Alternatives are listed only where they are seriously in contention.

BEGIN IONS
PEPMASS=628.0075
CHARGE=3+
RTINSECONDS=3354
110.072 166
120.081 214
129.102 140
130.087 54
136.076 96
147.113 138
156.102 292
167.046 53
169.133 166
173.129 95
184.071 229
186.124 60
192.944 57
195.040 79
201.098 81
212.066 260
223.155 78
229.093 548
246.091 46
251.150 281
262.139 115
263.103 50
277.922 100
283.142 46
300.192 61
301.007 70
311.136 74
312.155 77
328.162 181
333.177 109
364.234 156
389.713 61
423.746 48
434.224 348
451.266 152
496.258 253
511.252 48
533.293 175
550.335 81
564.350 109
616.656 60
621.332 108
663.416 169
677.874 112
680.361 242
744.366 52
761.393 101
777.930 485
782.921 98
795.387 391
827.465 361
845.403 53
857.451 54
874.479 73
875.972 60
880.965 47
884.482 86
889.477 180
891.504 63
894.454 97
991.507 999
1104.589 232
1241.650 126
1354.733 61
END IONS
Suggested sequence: NNVK(+72.02)LHLPVDFVTADK, probability 0.90
Modifications: lactylation on K4
Elemental formula: C85H136N22O26
Cleavages seen: 15 of 15
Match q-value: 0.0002
Protein match: Phosphoglycerate kinase (LOC113211422, A0A6J1T4L8)
Residues: 274-289
Residues the ladder does not order: none
Interpreted peaks: 110.072 imm. H, 120.081 imm. F, 129.102 y1-H2O, 130.087 y1-NH3, 147.113 y1, 201.098 a2, 212.066 b2-NH3, 223.155 int(LH-CO), 229.093 b2, 251.150 int(LH), 262.139 y2, 263.103 int(DF), 300.192 int(VK(+72.02)), 311.136 b3-NH3, 312.155 int(PVD), 328.162 b3, 333.177 y3, 364.234 int(LHL), 389.713 b6²⁺, 434.224 y4, 451.266 int(K(+72.02)LH), 496.258 y9²⁺, 511.252 b4-NH3, 533.293 y5, 550.335 int(VK(+72.02)LH), 564.350 int(K(+72.02)LHL), 621.332 y11²⁺, 677.874 y12²⁺, 680.361 y6, 761.393 b6-NH3, 777.930 y13²⁺, 795.387 y7, 827.465 y14²⁺, 874.479 b7-NH3, 875.972 y15-NH3²⁺, 884.482 y15²⁺, 891.504 b7, 894.454 y8, 991.507 y9, 1104.589 y10, 1241.650 y11, 1354.733 y12

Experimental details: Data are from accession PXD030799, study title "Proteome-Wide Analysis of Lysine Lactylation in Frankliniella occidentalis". The sample was obtained from Frankliniella sp. BIOUG14947-G11. Recorded for this sample: material: whole insect; extract: anti-lactyllysine immunoaffinity enrichment. enzyme=trypsin. Spectra were acquired by HCD fragmentation; the instrument was Q Exactive HF.